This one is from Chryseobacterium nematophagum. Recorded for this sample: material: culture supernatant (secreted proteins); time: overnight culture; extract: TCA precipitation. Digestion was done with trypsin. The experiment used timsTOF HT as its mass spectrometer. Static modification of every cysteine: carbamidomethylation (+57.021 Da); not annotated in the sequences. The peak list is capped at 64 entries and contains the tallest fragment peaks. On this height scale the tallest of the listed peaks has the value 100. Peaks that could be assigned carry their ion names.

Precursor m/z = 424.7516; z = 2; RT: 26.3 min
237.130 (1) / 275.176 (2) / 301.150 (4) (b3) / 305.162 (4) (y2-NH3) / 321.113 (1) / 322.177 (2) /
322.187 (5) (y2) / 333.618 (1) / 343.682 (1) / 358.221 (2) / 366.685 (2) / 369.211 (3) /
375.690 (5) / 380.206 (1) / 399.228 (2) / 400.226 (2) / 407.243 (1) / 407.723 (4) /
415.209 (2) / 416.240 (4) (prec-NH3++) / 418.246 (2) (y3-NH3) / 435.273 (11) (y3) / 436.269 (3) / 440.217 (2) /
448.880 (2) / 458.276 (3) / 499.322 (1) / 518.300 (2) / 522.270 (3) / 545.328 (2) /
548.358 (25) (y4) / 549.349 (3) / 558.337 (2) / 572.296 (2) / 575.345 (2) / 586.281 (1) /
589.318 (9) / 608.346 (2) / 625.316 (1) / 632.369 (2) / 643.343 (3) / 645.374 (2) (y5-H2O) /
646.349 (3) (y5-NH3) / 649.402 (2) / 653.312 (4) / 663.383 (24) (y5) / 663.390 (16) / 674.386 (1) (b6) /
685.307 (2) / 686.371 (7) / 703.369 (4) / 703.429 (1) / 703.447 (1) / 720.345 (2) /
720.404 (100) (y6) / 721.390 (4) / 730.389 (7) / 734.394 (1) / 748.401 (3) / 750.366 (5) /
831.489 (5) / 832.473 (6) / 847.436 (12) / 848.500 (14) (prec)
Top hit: KGDILFR
Assignment confidence: firm, 99%
Modifications: none
Theoretical neutral mass: 847.4916 Da
Error: -3.5 ppm
Share of listed intensity explained: 55%
Bond coverage: 6 of 6
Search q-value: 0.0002
From protein: Cof-type HAD-IIB family hydrolase (D1632_11340, A0A3M7LBN0)
Position in protein: 80-86
Taxon: Chryseobacterium nematophagum
Residues the ladder does not order: none